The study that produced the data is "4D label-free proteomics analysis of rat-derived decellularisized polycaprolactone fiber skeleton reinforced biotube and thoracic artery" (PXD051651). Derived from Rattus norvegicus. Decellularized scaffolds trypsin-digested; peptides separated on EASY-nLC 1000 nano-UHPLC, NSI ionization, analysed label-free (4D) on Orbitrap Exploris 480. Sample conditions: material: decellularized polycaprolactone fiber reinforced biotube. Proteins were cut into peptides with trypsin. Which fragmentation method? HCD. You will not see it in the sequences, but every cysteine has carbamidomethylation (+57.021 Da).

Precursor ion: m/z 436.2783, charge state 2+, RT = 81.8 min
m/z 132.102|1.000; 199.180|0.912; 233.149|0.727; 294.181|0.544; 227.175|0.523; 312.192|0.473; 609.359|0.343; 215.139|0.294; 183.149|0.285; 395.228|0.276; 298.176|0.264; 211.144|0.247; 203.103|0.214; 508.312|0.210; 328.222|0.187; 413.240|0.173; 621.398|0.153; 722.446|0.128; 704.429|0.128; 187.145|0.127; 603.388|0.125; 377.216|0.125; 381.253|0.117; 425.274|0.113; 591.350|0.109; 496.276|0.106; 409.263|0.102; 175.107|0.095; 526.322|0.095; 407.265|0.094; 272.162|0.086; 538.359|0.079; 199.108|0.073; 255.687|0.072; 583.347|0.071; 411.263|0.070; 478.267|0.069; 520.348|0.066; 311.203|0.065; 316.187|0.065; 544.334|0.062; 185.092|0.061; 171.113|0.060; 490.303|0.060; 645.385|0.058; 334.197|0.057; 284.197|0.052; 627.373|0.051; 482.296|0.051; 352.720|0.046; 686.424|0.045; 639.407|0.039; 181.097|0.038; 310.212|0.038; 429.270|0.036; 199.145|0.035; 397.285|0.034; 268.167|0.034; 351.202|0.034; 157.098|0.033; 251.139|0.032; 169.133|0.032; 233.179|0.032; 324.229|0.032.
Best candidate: LLTPITTL
Assignment confidence: near certain
Other candidates: -
Elemental formula: C41H74N8O12 | Theoretical neutral mass: 870.5426 Da | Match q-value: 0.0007 | Measured neutral mass: 870.542 Da | Specificity: one end was not made by the enzyme
What each peak is: 132.102 -> y1 | 171.113 -> int TP-CO | 175.107 -> int TT-CO | 181.097 -> int TP-H2O | 183.149 -> int PI-CO | 185.092 -> int TT-H2O | 199.108 -> int TP | 199.180 -> a2 | 203.103 -> int TT | 211.144 -> int PI | 215.139 -> y2-H2O | 227.175 -> b2 | 233.149 -> y2 | 294.181 -> int LTP-H2O | 310.212 -> b3-H2O | 312.192 -> int LTP | 316.187 -> y3-H2O | 328.222 -> b3 | 334.197 -> y3 | 407.265 -> b4-H2O | 413.240 -> int TPIT | 425.274 -> b4 | 429.270 -> y4-H2O | 520.348 -> b5-H2O | 526.322 -> y5-H2O | 538.359 -> b5 | 544.334 -> y5 | 621.398 -> b6-H2O | 627.373 -> y6-H2O | 639.407 -> b6 | 645.385 -> y6 | 722.446 -> b7-H2O